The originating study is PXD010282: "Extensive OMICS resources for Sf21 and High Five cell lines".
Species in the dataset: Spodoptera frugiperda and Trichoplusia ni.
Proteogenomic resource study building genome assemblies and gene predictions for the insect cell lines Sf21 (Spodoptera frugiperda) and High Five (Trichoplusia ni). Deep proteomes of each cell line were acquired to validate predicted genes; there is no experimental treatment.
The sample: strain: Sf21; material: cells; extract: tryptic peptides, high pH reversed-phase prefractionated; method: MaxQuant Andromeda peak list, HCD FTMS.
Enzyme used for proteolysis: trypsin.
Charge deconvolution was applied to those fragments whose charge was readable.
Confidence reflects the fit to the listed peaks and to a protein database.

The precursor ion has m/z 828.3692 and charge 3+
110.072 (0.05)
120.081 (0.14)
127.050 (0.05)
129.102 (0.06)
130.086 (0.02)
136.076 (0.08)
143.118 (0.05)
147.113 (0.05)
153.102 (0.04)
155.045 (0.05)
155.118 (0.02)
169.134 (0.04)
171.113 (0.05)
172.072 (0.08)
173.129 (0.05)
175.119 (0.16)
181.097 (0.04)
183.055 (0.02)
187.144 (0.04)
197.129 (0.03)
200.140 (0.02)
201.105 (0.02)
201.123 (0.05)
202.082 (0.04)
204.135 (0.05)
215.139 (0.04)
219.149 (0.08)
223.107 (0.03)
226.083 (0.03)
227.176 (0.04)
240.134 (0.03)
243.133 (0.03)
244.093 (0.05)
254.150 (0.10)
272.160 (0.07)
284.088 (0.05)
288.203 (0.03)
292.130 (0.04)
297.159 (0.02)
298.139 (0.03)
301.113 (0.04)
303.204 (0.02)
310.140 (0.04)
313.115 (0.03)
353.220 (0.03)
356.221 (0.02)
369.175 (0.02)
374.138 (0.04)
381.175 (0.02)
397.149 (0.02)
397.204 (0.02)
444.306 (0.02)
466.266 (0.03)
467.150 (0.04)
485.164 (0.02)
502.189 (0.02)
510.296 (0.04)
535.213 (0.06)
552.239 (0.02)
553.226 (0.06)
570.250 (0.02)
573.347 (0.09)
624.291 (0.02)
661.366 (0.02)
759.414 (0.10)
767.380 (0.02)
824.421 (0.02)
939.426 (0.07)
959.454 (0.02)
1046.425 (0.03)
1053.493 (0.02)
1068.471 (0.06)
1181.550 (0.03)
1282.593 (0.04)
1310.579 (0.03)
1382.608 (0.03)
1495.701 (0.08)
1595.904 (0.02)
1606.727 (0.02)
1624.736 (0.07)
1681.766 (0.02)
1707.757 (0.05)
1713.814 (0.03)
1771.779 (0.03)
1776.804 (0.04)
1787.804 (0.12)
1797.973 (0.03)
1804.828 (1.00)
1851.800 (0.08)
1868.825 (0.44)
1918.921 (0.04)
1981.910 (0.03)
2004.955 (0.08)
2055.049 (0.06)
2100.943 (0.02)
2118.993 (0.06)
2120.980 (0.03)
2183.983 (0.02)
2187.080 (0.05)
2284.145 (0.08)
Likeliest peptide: GNENSIPM[Oxidation]ELC[Carbamidomethyl]SNFDADEIRR - 99%
Modified residues: oxidation on M8 and carbamidomethylation on C11 | Mass error: +0.2 ppm | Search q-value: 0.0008 | Organism: Trichoplusia ni | Measured neutral mass: 2482.086 Da
Marked peaks: 175.119 is y1 | 444.306 is y3 | 573.347 is y4 | 759.414 is y6 | 1382.608 is y11 | 1495.701 is y12 | 1624.736 is y13 | 1771.779 is y14 | 1868.825 is y15 | 1981.910 is y16 | 172.072 is b2 | 301.113 is b3 | 502.189 is b5 | 1606.727 is y13-H2O | 1804.828 is y15-CH4SO | 1851.800 is y15-NH3 | 2004.955 is y17-CH4SO | 2118.993 is y18-CH4SO | 155.045 is b2-NH3 | 284.088 is b3-NH3 | 397.149 is b4-H2O | 485.164 is b5-NH3 | 374.138 is internal PM[Oxidation]E | 120.081 is immonium F